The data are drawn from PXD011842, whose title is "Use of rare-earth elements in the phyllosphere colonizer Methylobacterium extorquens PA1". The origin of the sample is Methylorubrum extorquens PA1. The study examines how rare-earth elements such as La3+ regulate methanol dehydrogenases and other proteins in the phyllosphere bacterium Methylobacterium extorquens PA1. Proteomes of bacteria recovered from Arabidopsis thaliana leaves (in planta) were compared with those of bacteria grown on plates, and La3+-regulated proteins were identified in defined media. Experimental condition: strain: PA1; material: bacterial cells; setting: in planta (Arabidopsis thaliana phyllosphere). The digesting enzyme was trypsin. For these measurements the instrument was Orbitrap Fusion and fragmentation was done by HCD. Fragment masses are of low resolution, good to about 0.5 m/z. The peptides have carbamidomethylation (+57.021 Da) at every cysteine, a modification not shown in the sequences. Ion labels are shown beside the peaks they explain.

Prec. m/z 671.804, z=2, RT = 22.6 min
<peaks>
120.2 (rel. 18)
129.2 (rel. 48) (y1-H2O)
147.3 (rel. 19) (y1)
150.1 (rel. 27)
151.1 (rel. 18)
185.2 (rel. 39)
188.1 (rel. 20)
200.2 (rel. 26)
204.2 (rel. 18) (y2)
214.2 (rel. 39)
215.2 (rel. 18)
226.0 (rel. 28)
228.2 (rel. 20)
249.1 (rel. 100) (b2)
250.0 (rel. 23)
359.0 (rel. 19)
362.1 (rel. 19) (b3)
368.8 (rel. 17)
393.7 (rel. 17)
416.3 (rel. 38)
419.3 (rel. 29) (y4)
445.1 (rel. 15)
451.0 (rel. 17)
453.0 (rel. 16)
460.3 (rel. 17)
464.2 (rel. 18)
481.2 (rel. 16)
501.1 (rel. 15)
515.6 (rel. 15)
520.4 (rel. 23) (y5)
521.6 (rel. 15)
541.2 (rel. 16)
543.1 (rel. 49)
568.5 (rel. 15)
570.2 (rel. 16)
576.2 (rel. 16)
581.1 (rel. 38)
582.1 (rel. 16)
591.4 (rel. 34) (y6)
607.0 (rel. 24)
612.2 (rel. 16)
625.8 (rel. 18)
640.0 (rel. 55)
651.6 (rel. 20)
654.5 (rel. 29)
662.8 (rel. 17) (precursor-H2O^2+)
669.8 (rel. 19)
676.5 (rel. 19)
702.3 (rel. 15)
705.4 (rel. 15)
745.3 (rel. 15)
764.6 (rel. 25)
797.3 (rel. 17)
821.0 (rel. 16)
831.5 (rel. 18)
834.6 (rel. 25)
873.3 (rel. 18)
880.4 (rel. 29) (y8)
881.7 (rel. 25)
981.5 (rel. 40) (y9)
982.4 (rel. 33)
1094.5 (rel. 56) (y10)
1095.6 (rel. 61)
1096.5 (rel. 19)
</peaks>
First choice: TM(+15.99)ITCEATSQGK [99%]
Elemental formula: C52H91N15O22S2 | Monoisotopic mass: 1341.5905 Da | Backbone bonds with an ion: 8 of 11 | Species: Methylorubrum extorquens